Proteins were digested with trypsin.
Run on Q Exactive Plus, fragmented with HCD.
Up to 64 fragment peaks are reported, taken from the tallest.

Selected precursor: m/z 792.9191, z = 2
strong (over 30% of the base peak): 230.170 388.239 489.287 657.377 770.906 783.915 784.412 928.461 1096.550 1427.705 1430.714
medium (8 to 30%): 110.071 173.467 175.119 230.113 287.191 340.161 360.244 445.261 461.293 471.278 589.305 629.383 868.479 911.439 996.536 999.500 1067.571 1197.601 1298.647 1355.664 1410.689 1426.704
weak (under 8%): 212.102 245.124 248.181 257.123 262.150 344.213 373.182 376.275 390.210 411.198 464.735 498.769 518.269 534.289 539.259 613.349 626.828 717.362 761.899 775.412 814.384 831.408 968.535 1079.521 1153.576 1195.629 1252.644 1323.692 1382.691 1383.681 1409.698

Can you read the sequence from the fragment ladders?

Neutral precursor mass: 1583.824 Da, from m/z 792.9191 at charge 2+.

y ladder, read from the C-terminal end, beginning with water plus a proton (19.018):
y1 175.119: +156.101 = R
y2 262.150: +87.031 = S
y 390.210: +128.060 = possibly Q, or A + G (order not shown)
y 518.269: +128.059 = Q
y 589.305: +71.036 = A
y 717.362: +128.057 = Q
y 831.408: +114.046 = N
y 928.461: +97.053 = P
y 999.500: +71.039 = A
y 1096.550: +97.050 = P
y 1197.601: +101.051 = T
y 1298.647: +101.046 = T
MH+ - last y ion: 286.18 = G with the terminal +229.16

Start at 1.007 (a proton) and follow the b series from the N-terminus:
b1 287.191: +286.184 = G with the terminal +229.16
b2 388.239: +101.048 = T
b3 489.287: +101.048 = T
b5 657.377: +168.090 = possibly A + P (order not shown)
b7 868.479: +211.102 = possibly N + P (order not shown)
b8 996.536: +128.057 = Q
b9 1067.571: +71.035 = A
b10 1195.629: +128.058 = Q
b11 1252.644: +57.015 = G
b12 1323.692: +71.048 = A
(MH+ - H2O) less the final b ion: 243.13 = possibly R + S (order not shown)

Spectrum assigned to (+229.16)-GTTPAPNQAQGASR (calc. 1583.822 Da).

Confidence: secure, 99%
Assigned peaks:
- 175.12: y1
- 212.10: int. PN
- 230.17: intact tag
- 245.12: y2-17
- 257.12: int. AQG
- 262.15: y2
- 287.19: b1
- 340.16: int. PNQ
- 360.24: a2
- 373.18: y4-17
- 388.24: b2
- 390.21: y4
- 411.20: int. APNQ
- 461.29: a3
- 464.74: y9^2
- 471.28: b3-18
- 489.29: b3
- 518.27: y5
- 539.26: int. PNQAQ
- 589.31: y6
- 629.38: a5
- 657.38: b5
- 717.36: y7
- 783.92: prec-18^2
- 784.41: prec-17^2
- 814.38: y8-17
- 831.41: y8
- 868.48: b7
- 911.44: y9-17
- 928.46: y9
- 968.54: a8
- 996.54: b8
- 999.50: y10
- 1067.57: b9
- 1079.52: y11-17
- 1096.55: y11
- 1195.63: b10
- 1197.60: y12
- 1252.64: b11
- 1298.65: y13
- 1323.69: b12